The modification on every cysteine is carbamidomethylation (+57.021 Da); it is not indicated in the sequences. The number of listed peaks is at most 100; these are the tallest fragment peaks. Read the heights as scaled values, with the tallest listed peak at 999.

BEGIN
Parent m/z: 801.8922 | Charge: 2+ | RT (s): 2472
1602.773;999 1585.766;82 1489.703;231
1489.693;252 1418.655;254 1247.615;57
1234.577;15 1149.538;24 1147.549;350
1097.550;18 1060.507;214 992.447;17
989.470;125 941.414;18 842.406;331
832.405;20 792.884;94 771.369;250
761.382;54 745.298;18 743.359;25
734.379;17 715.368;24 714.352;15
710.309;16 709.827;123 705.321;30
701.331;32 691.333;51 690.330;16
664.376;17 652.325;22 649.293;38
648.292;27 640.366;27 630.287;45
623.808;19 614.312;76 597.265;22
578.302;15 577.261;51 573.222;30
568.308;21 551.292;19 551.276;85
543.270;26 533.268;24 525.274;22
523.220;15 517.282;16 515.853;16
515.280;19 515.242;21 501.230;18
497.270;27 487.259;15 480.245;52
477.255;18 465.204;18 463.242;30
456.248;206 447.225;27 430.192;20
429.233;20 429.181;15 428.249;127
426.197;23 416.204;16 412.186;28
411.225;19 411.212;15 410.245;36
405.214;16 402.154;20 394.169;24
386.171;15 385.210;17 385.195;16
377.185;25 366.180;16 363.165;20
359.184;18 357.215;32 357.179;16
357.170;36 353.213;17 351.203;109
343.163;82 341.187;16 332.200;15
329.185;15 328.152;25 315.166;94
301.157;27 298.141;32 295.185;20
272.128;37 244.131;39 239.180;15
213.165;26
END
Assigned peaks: 351.203 is y3 | 480.245 is y4 | 551.276 is y5 | 714.352 is y6 | 771.369 is y7 | 842.406 is y8 | 989.470 is y9 | 1060.507 is y10 | 1147.549 is y11 | 623.808 is y12 2+ | 652.325 is y13 2+ | 1418.655 is y14 | 709.827 is y14 2+ | 1489.693 is y15 | 357.179 is b4 | 456.248 is b5 | 543.270 is b6 | 614.312 is b7 | 761.382 is b8 | 832.405 is b9 | 533.268 is y5-H2O | 701.331 is y14-NH3 2+ | 525.274 is b6-H2O | 743.359 is b8-H2O | 1234.577 is b13-H2O | 428.249 is a5 | 515.280 is a6 | 792.884 is prec-H2O 2+ | 1602.773 is prec | 244.131 is int. GVS | 315.166 is int. GVSA | 343.163 is int. AN[Deamidated]GV | 363.165 is int. AGYA | 377.185 is int. SAFA | 405.214 is int. VSAF
Peptide: IAN[Deamidated]GVSAFAGYAEGFK
Chance of being right: 98%
PTMs: deamidation on N3; Molecular formula: C74H107N17O23; Calculated monoisotopic mass: 1601.7726 Da; Mass error: -1.7 ppm; Bonds covered: 13 of 15; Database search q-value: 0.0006; Organism: Caulobacter vibrioides; Measured neutral mass: 1601.770 Da; Order not fixed by the main ion series: G14-K16

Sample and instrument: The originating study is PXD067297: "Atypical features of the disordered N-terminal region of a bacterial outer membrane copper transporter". Derived from Caulobacter vibrioides NA1000. Sample conditions: strain: NA1000; medium: PYE. The protease used was trypsin. Source instrument: timsTOF Pro.